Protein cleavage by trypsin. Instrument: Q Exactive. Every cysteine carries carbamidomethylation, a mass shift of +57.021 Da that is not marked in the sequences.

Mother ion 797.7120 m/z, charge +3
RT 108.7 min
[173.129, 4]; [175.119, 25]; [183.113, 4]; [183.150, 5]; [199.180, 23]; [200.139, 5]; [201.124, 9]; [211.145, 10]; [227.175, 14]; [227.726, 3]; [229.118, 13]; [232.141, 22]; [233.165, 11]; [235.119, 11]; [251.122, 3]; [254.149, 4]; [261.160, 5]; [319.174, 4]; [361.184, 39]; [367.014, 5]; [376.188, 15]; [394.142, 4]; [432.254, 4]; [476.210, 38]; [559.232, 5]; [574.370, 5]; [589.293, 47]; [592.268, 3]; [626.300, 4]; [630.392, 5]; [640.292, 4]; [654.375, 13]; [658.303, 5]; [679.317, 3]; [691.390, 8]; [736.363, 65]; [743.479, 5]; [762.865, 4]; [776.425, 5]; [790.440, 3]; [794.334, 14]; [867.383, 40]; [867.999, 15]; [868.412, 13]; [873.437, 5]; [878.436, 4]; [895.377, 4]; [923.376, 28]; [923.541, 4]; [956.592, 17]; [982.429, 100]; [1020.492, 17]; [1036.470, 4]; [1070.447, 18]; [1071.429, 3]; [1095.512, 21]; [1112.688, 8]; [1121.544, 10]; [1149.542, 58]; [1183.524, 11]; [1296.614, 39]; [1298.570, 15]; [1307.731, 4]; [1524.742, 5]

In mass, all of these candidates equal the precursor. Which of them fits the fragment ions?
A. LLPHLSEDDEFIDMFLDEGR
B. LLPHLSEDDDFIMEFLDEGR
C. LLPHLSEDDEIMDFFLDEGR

Answer: A, LLPHLSEDDEFIDMFLDEGR. Counting the matched b and y ions gives 15 for A, 10 for B and 11 for C.

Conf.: almost certain, 99%
Peak assignments: 173.13: int LS-CO | 175.12: y1+ | 183.11: int LS-H2O | 183.15: int LP-CO | 199.18: a2+ | 201.12: int LS | 211.15: int LP | 227.18: b2+ | 229.12: int ID | 232.14: y2+ | 233.17: int FI-CO | 235.12: int PH | 261.16: int FI | 361.18: y3+ | 376.19: int FID | 394.14: int DMF | 476.21: y4+ | 574.37: b5+ | 589.29: y5+ | 736.36: y6+ | 762.87: b13++ | 790.44: b7+ | 982.43: y8+ | 1020.49: b9+ | 1095.51: y9+ | 1121.54: a10+ | 1149.54: b10+ | 1296.61: b11+